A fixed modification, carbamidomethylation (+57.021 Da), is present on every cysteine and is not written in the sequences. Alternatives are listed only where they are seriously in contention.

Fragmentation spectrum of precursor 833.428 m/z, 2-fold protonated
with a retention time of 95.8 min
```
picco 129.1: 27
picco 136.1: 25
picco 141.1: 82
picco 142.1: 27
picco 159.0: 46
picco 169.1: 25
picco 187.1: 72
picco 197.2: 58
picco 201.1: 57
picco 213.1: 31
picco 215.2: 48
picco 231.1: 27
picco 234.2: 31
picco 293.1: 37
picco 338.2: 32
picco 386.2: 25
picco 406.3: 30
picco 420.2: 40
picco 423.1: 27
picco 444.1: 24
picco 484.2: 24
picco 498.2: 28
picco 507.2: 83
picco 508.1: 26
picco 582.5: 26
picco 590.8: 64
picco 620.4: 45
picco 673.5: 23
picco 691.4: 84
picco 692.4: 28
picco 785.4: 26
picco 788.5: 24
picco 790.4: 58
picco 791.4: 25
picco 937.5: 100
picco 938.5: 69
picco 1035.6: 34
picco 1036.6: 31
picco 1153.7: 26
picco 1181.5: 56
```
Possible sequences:
* LTEGDNVFVALSWSK [very high]
PTMs: none
Molecular formula: C76H116N18O24
Calculated mass: 1664.8410 Da
Matched intensity: 54%
Backbone bonds with an ion: 9 of 14
Species: Mycolicibacterium smegmatis
Precursor neutral mass: 1664.841 Da
Stretches of unproven order: L1-T2, E3-N6, S14-K15
Annotation:
```
picco 129.1: 27 = y1-H2O
picco 136.1: 25 = unknown
picco 141.1: 82 = unknown
picco 142.1: 27 = unknown
picco 159.0: 46 = immonium W
picco 169.1: 25 = unknown
picco 187.1: 72 = a2
picco 197.2: 58 = b2-H2O
picco 201.1: 57 = unknown
picco 213.1: 31 = unknown
picco 215.2: 48 = b2
picco 231.1: 27 = unknown
picco 234.2: 31 = y2
picco 293.1: 37 = unknown
picco 338.2: 32 = unknown
picco 386.2: 25 = unknown
picco 406.3: 30 = unknown
picco 420.2: 40 = y3
picco 423.1: 27 = unknown
picco 444.1: 24 = unknown
picco 484.2: 24 = unknown
picco 498.2: 28 = b5-H2O
picco 507.2: 83 = y4
picco 508.1: 26 = y4 isotope
picco 582.5: 26 = unknown
picco 590.8: 64 = unknown
picco 620.4: 45 = y5
picco 673.5: 23 = unknown
picco 691.4: 84 = y6
picco 692.4: 28 = y6 isotope
picco 785.4: 26 = unknown
picco 788.5: 24 = unknown
picco 790.4: 58 = y7
picco 791.4: 25 = y7 isotope
picco 937.5: 100 = y8
picco 938.5: 69 = y8 isotope
picco 1035.6: 34 = unknown
picco 1036.6: 31 = y9
picco 1153.7: 26 = unknown
picco 1181.5: 56 = unknown
```

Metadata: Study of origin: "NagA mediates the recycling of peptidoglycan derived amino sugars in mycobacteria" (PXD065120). This one is from Mycolicibacterium smegmatis. Sample conditions: material: whole cells; medium: Middlebrook 7H9; time: mid-exponential phase (OD600 0.8); genotype: nagA deletion mutant. Digestion of the proteins employed trypsin. Tandem mass spectra were obtained on Orbitrap Fusion. MS2 resolution: low (0.5 m/z tolerance).